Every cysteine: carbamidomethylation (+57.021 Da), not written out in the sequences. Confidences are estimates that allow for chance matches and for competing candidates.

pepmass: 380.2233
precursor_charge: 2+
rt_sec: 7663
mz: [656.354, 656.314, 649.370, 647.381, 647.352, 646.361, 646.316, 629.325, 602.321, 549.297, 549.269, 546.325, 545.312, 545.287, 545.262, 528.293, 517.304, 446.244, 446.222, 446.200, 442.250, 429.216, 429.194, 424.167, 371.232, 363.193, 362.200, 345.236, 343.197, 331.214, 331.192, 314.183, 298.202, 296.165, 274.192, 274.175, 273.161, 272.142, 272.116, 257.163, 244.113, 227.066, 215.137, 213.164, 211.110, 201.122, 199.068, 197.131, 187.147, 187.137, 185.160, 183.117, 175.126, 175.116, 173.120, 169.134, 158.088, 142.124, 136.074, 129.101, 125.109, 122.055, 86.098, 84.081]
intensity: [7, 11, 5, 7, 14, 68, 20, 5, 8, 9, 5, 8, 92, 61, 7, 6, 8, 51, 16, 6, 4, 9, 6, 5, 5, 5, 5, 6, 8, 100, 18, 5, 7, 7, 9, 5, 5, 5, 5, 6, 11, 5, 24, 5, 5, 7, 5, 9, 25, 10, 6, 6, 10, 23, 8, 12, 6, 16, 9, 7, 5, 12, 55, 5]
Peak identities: 86.098 Imm-L/I; 187.147 a2; 197.131 b2-H2O; 215.137 b2; 257.163 y2-NH3; 273.161 y5²⁺; 274.192 y2; 314.183 y3-NH3; 331.214 y3; 429.216 y4-NH3; 446.244 y4; 528.293 y5-NH3; 545.312 y5; 546.325 y5+i; 629.325 y6-NH3; 646.361 y6
Ranking:
1. LTVDGVR - 0.99
Modifications: none
Elemental formula: C32H58N10O11
Mass error: +4.5 ppm
Bond coverage: 5 of 6
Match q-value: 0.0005
Residues the ladder does not order: V6-R7

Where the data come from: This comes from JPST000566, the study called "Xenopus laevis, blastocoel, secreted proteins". Sample organism: Xenopus laevis. The peptides result from digestion with trypsin.